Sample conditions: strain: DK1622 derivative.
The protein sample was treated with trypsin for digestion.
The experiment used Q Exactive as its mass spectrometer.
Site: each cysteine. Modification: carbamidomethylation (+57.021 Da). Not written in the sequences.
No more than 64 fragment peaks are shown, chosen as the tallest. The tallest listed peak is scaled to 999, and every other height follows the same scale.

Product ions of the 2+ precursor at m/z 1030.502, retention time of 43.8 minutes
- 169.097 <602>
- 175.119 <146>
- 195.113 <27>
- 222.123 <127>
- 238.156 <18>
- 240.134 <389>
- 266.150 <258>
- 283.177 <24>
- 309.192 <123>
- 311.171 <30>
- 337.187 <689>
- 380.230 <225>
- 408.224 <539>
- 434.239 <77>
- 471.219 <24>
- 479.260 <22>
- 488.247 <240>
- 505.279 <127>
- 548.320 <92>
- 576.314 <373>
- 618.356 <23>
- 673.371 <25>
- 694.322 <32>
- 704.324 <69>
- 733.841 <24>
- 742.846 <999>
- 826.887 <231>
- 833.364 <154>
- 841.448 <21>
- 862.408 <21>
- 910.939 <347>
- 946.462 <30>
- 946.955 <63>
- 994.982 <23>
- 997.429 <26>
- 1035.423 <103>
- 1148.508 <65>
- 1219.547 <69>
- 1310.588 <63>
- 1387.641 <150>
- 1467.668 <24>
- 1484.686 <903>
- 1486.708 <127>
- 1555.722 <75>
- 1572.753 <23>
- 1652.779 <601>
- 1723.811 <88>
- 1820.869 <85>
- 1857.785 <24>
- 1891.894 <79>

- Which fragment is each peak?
  y1 +R at 175.12, y4 +PTD at 488.25, y6 +SE at 704.32, y7 +E at 833.36, y9 +SD at 1035.42, y10 +L at 1148.51, y11 +A at 1219.55, y13 +PA at 1387.64, y13++ at 694.32, y14 +P at 1484.69, y14++ at 742.85, y15 +A at 1555.72, y16 +P at 1652.78, y16++ at 826.89, y17 +A at 1723.81, y17++ at 862.41, y18 +P at 1820.87, y18++ at 910.94, y19 +A at 1891.89, y19++ at 946.46, y20++ +P at 994.98, b2 +AP at 169.10, b3 +A at 240.13, b4 +P at 337.19, b5 +A at 408.22, b6 +P at 505.28, b7 +A at 576.31, b8 +P at 673.37, b17 at 1572.75, y4-NH3 at 471.22, y14-NH3 at 1467.67, y14-H2O++ at 733.84, b3-H2O at 222.12, a4 at 309.19, a5 at 380.23, a7 at 548.32, PP internal at 195.11, PAP internal at 266.15, PAPAP internal at 434.24

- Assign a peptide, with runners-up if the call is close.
  APAPAPAPPAALSDESEPTDR
Chance of being right: 0.99
Other possibilities: -

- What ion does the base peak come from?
  The peak at m/z 742.846 is y14++: the last 14 residues (PPAALSDESEPTDR), charge 2+.

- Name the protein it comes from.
  Adventurous-gliding motility protein Z (aglZ, Q1D823), residues 1351 to 1371.